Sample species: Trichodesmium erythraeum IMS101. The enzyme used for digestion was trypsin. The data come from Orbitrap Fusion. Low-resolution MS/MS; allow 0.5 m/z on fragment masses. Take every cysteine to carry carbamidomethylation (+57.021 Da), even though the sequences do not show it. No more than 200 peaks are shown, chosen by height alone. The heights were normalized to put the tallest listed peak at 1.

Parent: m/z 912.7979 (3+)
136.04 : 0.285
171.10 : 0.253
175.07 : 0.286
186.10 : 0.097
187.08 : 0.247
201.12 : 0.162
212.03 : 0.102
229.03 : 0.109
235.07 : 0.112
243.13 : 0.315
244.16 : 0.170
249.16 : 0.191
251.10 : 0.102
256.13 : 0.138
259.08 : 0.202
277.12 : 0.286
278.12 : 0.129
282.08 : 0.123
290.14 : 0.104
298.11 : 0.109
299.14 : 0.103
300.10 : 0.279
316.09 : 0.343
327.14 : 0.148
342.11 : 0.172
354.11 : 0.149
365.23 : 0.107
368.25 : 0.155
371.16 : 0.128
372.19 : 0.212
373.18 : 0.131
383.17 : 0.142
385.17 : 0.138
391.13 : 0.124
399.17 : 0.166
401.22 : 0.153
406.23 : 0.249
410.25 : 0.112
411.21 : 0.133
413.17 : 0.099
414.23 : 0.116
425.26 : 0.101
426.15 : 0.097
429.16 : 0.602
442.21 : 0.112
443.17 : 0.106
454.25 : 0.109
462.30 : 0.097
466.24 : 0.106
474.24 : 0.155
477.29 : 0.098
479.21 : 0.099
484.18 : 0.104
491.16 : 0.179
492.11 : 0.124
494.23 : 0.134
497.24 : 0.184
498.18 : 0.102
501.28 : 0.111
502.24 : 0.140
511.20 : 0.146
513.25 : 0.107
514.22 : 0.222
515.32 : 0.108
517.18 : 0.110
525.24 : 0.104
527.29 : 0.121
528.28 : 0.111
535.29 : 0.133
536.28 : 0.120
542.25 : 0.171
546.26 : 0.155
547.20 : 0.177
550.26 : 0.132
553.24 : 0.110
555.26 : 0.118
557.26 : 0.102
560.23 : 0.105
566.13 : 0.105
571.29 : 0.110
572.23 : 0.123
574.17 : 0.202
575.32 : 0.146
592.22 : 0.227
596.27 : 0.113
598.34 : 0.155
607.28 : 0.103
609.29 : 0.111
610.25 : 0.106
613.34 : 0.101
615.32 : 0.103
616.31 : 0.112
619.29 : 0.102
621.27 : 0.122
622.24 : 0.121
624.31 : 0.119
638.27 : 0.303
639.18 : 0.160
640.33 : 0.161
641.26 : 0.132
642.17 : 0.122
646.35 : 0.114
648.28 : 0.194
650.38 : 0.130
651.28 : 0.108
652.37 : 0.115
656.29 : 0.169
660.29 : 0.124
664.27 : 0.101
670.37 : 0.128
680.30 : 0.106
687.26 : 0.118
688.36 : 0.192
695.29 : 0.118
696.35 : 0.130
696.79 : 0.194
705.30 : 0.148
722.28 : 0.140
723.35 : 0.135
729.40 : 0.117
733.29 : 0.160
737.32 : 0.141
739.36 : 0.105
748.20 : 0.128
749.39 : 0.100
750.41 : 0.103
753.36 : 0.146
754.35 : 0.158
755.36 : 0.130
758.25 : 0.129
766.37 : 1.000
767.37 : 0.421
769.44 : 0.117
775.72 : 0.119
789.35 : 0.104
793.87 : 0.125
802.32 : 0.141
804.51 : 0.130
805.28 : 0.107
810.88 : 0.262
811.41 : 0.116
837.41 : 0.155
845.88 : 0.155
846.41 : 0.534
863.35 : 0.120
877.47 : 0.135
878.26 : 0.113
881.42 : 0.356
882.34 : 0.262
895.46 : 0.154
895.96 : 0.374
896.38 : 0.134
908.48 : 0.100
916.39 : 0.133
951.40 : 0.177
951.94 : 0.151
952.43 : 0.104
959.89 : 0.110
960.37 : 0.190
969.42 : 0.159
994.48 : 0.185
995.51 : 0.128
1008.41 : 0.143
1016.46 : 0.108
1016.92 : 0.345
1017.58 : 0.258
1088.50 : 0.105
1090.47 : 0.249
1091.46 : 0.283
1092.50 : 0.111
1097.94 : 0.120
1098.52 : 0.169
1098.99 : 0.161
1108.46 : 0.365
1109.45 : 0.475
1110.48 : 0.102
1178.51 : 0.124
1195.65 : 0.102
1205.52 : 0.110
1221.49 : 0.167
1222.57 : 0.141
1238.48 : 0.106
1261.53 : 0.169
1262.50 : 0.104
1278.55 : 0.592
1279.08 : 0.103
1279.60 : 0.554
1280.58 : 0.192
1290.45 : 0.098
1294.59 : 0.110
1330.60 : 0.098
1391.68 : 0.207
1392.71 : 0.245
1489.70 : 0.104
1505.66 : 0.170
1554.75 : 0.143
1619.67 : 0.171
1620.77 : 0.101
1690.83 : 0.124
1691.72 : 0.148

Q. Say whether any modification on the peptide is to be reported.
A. Negative.

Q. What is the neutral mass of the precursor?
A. 2735.372 Da, which is the difference m/z − 1.00728 multiplied by 3.

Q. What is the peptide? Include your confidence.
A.
1. LGEELYLEVANNLGLNIDKFNSDR - high

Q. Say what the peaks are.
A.
175.07  y1
290.14  y2
491.16  y4
638.27  y5
766.37  y6
881.42  y7
994.48  y8
1108.46  y9
1221.49  y10
1278.55  y11
1391.68  y12
696.35  y12^2+
1505.66  y13
753.36  y13^2+
1690.83  y15
846.41  y15^2+
895.96  y16^2+
1016.92  y18^2+
171.10  b2
300.10  b3
429.16  b4
542.25  b5
705.30  b6
621.27  y5-NH3
1090.47  y9-H2O
1091.46  y9-NH3
282.08  b3-H2O
136.04  Imm-Y
639.18  y5 13C
767.37  y6 13C
995.51  y8 13C
1092.50  y9-NH3 13C
1222.57  y10 13C
1691.72  y15 13C

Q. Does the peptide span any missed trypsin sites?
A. 1 missed: after K19.